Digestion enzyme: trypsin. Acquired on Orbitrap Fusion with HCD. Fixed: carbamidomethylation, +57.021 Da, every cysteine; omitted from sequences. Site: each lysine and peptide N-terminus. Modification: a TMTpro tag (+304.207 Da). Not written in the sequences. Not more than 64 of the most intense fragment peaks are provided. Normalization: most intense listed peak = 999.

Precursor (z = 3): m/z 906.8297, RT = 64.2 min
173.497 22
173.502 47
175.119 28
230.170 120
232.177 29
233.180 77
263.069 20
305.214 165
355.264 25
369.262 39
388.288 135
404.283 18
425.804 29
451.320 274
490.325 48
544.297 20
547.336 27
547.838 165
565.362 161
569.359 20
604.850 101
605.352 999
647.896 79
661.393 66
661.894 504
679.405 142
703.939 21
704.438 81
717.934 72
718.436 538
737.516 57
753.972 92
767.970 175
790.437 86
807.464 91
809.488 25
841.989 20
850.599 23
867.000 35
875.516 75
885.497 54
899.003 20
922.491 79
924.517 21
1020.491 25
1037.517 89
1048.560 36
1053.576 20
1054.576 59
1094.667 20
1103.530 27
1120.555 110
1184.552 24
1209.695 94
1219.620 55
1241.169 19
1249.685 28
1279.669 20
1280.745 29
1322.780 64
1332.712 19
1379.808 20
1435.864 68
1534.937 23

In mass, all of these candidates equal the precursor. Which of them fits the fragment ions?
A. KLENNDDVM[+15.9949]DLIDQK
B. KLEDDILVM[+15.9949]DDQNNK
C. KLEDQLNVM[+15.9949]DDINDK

(B)
In terms of matched b and y ions, the counts are 9 for A, 23 for B and 8 for C.

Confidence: very strong, 99%
Peak annotations:
y1 451.320
y2 565.362
y3 679.405
y4 807.464
y5 922.491
y6 1037.517
y7 1184.552
b1 737.516
b1(2+) 369.262
b2 850.599
b2(2+) 425.804
b3(2+) 490.325
b4 1094.667
b4(2+) 547.838
b5 1209.695
b5(2+) 605.352
b6 1322.780
b6(2+) 661.894
b7 1435.864
b7(2+) 718.436
b8 1534.937
b8(2+) 767.970
b10(2+) 899.003
y3-H2O 661.393
y4-NH3 790.437
y6-NH3 1020.491
y7-CH4SO 1120.555
y8-CH4SO 1219.620
y9-CH4SO 1332.712
prec-CH4SO(3+) 885.497
int(M[+15.9949]D) 263.069
cleaved tag 305.214